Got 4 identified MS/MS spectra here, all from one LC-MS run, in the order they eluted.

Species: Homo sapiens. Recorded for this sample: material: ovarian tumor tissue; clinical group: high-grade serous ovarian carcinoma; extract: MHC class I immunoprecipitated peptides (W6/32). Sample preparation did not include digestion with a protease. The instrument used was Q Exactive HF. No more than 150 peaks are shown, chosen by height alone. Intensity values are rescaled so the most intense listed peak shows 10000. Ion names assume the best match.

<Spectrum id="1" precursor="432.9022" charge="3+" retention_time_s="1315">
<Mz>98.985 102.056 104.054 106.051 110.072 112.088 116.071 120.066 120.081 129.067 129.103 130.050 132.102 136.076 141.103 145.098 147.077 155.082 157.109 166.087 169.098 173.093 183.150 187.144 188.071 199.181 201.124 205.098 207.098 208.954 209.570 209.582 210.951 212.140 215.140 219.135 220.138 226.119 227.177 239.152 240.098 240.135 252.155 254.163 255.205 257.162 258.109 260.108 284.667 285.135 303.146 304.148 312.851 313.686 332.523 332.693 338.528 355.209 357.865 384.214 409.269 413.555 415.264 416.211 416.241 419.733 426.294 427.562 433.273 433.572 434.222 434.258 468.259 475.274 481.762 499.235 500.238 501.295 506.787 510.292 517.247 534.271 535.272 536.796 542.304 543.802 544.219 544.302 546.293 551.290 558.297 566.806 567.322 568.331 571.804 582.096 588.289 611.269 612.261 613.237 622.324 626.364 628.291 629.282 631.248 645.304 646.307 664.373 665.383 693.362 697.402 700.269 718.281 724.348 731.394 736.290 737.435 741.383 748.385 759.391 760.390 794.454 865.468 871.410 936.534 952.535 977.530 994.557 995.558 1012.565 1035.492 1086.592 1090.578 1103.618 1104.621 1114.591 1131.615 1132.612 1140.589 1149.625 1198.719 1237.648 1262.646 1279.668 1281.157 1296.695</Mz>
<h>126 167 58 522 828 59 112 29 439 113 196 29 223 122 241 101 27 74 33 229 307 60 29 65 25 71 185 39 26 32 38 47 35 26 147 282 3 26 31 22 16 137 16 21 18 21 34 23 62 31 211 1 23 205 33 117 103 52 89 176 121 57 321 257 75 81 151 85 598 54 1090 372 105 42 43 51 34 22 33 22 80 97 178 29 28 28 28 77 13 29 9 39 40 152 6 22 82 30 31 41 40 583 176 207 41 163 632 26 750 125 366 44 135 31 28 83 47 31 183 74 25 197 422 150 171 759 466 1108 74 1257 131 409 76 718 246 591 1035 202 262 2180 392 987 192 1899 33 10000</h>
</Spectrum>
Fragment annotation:
m/z 1296.695: parent
m/z 994.557: b8
m/z 1131.615: b9
m/z 110.072: imm. H
m/z 1103.618: a9
m/z 1114.591: b9-NH3
m/z 977.530: b8-NH3
m/z 120.081: imm. F
m/z 1140.589: y9
m/z 1104.621: a9 13C
m/z 166.087: y1
m/z 303.146: y2
m/z 1132.612: b9 13C
m/z 102.056: imm. E
m/z 426.294: b3
m/z 871.410: y7
m/z 409.269: b3-NH3
m/z 588.289: y4
m/z 419.733: b7++
m/z 995.558: b8 13C
m/z 112.088: imm. R-NH3
m/z 355.209: b6++
m/z 285.135: y2-H2O
m/z 304.148: y2 13C
Top candidate: RLRPGEERHF (prob. 90%)
Chemical formula: C56H89N21O15
Calculated mass: 1295.6847 Da
Intensity explained: 44%
Cleavages seen: 6 of 9
Taxon: Homo sapiens
Observed mass: 1295.685 Da
Stretches of unproven order: L2-R3, P4-E6

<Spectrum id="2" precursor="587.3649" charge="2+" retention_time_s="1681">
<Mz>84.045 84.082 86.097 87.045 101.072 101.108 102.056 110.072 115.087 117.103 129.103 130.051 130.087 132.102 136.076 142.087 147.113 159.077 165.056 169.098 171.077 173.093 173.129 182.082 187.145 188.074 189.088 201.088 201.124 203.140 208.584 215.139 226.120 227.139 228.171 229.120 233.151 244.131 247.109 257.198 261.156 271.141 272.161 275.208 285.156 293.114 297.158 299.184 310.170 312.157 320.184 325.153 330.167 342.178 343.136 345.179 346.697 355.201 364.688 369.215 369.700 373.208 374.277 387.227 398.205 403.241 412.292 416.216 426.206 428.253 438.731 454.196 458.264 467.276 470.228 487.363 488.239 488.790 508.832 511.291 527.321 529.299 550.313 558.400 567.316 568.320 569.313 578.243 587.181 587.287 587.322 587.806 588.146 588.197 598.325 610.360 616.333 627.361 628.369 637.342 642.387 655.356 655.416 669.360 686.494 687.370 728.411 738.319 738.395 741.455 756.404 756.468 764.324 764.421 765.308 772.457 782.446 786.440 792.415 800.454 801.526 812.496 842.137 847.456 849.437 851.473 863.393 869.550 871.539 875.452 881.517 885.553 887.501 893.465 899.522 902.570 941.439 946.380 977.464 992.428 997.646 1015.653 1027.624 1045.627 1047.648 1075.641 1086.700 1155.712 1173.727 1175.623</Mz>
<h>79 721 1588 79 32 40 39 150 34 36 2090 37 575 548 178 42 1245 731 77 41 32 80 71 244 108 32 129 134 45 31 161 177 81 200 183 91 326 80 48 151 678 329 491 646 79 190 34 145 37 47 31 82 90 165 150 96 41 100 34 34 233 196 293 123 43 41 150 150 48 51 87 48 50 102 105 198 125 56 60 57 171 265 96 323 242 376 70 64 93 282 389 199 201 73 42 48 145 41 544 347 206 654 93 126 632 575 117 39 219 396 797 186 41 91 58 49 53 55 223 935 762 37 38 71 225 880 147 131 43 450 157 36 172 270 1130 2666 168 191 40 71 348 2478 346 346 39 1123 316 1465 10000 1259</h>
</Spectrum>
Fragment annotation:
m/z 1173.727: parent
m/z 902.570: y8
m/z 1015.653: y9
m/z 129.103: y1-H2O
m/z 86.097: imm. L/I
m/z 147.113: y1
m/z 899.522: b9
m/z 800.454: b8
m/z 801.526: y7
m/z 159.077: b2
m/z 84.082: imm. K-NH3
m/z 275.208: y2
m/z 686.494: y6
m/z 687.370: b7
m/z 130.087: y1-NH3
m/z 272.161: b3
m/z 997.646: y9-H2O
m/z 1027.624: b10
m/z 558.400: y5
m/z 1086.700: y10
m/z 374.277: y3
m/z 487.363: y4
m/z 373.208: b4
m/z 881.517: b9-H2O
m/z 257.198: y2-H2O
m/z 416.216: internal-TDKA
m/z 412.292: internal-KAIV
m/z 616.333: b6
m/z 669.360: b7-H2O
m/z 488.239: b5
m/z 470.228: b5-H2O
m/z 355.201: b4-H2O
m/z 345.179: internal-TDK
m/z 330.167: internal-LTD
m/z 782.446: b8-H2O
m/z 428.253: internal-DKAI
m/z 458.264: internal-LTDK
m/z 772.457: a8
m/z 312.157: internal-LTD-H2O
m/z 598.325: b6-H2O
m/z 101.108: imm. K
Top candidate: SALTDKAIVKK (prob. 99%)
Chemical formula: C52H96N14O16
Calculated mass: 1172.7129 Da
Intensity explained: 60%
Cleavages seen: 10 of 10
Taxon: Homo sapiens
Observed mass: 1172.715 Da
Stretches of unproven order: none

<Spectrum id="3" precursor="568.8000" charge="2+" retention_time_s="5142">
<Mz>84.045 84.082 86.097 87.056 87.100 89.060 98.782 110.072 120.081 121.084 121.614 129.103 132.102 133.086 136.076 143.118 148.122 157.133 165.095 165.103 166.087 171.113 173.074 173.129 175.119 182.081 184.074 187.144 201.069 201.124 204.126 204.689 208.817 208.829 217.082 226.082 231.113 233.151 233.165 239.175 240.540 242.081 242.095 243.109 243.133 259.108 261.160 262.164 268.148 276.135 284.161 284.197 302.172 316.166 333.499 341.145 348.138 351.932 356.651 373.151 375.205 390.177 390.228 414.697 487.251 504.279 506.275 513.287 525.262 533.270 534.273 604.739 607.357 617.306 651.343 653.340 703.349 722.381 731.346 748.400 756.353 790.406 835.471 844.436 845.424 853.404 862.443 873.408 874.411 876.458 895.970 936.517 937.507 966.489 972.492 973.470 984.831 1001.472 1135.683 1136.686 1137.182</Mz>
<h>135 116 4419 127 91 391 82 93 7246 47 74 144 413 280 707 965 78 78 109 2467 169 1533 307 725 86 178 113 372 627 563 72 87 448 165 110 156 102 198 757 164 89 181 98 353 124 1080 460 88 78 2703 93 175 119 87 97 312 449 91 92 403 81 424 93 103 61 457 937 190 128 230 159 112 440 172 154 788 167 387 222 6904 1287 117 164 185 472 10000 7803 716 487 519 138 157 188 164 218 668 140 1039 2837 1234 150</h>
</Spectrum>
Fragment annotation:
m/z 853.404: y7
m/z 120.081: imm. F
m/z 86.097: imm. L/I
m/z 171.113: b2
m/z 756.353: y6
m/z 143.118: a2
m/z 506.275: y4
m/z 653.340: y5
m/z 136.076: imm. Y
m/z 201.069: internal-PC
m/z 348.138: internal-PCF
m/z 173.074: internal-PC-CO
m/z 284.197: b3
m/z 966.489: y8
m/z 87.100: imm. L/I 13C
m/z 175.119: y1
m/z 121.084: imm. F 13C
Top candidate: AVIPCFPYAR (prob. 99%)
Chemical formula: C54H81N13O12S
Calculated mass: 1135.5848 Da
Intensity explained: 41%
Cleavages seen: 6 of 9
Observed mass: 1135.585 Da
Stretches of unproven order: A1-V2, P7-A9

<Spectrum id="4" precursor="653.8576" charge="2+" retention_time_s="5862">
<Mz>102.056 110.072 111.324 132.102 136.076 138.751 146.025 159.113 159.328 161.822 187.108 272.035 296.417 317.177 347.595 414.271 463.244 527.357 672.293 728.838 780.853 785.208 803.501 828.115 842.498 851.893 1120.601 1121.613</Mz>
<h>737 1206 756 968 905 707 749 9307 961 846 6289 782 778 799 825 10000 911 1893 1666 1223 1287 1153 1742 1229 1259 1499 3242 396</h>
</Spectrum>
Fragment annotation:
m/z 414.271: y4
m/z 159.113: a2
m/z 187.108: b2
m/z 1120.601: y10
m/z 527.357: y5
m/z 803.501: y7
m/z 136.076: imm. Y
m/z 1121.613: y10 13C
Top candidate: SVADMYLLPGLK (prob. 90%)
Chemical formula: C60H99N13O17S
Calculated mass: 1305.7003 Da
Intensity explained: 62%
Cleavages seen: 4 of 11
Taxon: Homo sapiens
Observed mass: 1305.701 Da
Stretches of unproven order: S1-V2, A3-M5, Y6-L7, P9-K12